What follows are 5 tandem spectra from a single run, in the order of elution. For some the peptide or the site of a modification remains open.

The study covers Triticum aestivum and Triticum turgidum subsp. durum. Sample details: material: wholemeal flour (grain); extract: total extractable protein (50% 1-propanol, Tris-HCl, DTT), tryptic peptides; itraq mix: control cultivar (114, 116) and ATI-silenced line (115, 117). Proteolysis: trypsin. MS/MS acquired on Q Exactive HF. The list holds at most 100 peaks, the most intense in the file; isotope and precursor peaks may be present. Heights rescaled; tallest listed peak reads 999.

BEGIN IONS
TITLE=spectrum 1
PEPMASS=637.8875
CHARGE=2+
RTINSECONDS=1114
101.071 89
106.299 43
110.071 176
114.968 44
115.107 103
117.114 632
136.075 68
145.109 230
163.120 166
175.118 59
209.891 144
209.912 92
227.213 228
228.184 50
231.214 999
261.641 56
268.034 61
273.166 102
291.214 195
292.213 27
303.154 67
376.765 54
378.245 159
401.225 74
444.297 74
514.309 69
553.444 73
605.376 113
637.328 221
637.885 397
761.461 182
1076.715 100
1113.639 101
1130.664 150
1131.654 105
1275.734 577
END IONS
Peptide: [iTRAQ4plex]-QQLGVVQSK[iTRAQ4plex] (90%)
PTMs: an iTRAQ 4-plex tag on the N-terminus and an iTRAQ 4-plex tag on K9 | Mass error: +0.5 ppm | Intensity explained: 39%
Peaks accounted for: {"291.21": "y1", "378.25": "y2", "605.38": "y4", "761.46": "y6", "273.17": "b1", "401.23": "b2", "514.31": "b3", "637.89": "precursor^2", "101.07": "imm. Q", "145.11": "whole tag", "115.11": "tag reporter", "117.11": "tag reporter"}

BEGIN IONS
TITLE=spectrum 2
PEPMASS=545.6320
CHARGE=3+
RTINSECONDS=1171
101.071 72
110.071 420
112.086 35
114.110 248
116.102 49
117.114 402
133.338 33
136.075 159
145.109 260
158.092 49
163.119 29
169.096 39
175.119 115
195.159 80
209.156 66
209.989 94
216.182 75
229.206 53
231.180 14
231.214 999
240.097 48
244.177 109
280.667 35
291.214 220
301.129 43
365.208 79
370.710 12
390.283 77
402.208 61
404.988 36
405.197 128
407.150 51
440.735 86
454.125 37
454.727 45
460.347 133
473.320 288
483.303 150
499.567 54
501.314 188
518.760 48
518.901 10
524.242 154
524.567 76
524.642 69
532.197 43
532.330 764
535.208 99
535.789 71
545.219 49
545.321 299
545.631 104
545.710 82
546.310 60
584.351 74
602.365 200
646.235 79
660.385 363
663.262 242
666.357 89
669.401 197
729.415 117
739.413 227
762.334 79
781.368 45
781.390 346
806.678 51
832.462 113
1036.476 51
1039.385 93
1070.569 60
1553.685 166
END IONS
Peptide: [iTRAQ4plex]-VVGTPAYHEM[Oxidation]VK[iTRAQ4plex] (90%)
PTMs: an iTRAQ 4-plex tag on the N-terminus, oxidation on M10 and an iTRAQ 4-plex tag on K12 | Mass error: +0.0 ppm | Intensity explained: 36%
Peaks accounted for: {"291.21": "y1", "390.28": "y2", "666.36": "y4", "402.21": "y5^2", "244.18": "b1", "501.31": "b4", "669.40": "b6", "832.46": "b7", "739.41": "y5-CH4SO", "1070.57": "y8-CH4SO", "483.30": "b4-H2O", "216.18": "a1", "473.32": "a4", "545.63": "precursor^3", "110.07": "imm. H", "136.08": "imm. Y", "145.11": "whole tag", "114.11": "tag reporter", "116.10": "tag reporter", "117.11": "tag reporter"}

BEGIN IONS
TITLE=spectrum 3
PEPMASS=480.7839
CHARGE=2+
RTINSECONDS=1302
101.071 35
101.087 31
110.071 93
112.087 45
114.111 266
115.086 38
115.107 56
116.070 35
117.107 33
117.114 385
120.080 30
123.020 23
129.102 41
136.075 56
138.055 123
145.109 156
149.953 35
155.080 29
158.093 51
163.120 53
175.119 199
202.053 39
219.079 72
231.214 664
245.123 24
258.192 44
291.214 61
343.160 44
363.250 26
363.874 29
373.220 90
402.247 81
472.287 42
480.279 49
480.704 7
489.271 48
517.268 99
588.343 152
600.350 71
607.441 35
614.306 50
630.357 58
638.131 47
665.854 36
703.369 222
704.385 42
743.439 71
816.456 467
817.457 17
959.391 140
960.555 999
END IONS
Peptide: [iTRAQ4plex]-LDVQVSR (80%)
Peaks accounted for: {"175.12": "y1", "489.27": "y4", "588.34": "y5", "703.37": "y6", "258.19": "b1", "373.22": "b2", "472.29": "b3", "600.35": "b4", "158.09": "y1-NH3", "245.12": "y2-NH3", "960.56": "precursor", "101.07": "imm. Q", "112.09": "imm. R-NH3", "145.11": "whole tag", "114.11": "tag reporter", "115.11": "tag reporter", "117.11": "tag reporter", "117.11": "tag reporter"}

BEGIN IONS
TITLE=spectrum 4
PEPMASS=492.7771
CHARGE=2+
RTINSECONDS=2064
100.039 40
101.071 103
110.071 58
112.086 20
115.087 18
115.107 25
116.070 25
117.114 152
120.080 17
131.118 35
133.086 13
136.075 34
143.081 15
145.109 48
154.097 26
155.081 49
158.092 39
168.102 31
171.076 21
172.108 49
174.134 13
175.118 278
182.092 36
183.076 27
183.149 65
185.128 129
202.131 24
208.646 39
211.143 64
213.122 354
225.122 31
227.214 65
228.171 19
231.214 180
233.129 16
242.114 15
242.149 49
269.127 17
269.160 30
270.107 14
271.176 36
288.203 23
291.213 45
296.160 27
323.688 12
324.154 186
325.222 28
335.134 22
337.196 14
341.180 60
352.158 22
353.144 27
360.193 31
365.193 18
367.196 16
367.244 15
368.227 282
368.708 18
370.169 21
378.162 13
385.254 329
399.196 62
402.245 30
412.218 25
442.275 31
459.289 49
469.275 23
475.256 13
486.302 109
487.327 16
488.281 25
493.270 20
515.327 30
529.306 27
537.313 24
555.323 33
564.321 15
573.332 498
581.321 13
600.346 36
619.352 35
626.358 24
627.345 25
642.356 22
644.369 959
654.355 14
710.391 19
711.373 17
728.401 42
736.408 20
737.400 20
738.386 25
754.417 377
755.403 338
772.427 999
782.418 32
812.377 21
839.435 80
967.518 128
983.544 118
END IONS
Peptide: no peptide assigned

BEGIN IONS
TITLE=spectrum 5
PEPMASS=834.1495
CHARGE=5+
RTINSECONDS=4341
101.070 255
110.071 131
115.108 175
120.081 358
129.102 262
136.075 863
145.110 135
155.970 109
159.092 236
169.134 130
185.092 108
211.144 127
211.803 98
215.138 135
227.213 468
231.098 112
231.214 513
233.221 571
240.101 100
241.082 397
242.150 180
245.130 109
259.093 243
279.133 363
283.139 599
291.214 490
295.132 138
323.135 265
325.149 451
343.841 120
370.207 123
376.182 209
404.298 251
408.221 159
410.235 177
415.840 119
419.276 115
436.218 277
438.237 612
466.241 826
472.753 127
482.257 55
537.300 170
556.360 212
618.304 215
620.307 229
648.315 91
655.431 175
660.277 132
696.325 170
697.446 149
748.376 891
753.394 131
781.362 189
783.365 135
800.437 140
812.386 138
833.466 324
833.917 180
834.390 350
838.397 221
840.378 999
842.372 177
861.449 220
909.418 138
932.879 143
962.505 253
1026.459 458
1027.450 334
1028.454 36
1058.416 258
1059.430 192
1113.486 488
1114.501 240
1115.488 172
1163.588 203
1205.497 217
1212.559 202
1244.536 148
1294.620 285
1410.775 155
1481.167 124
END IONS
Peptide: not identified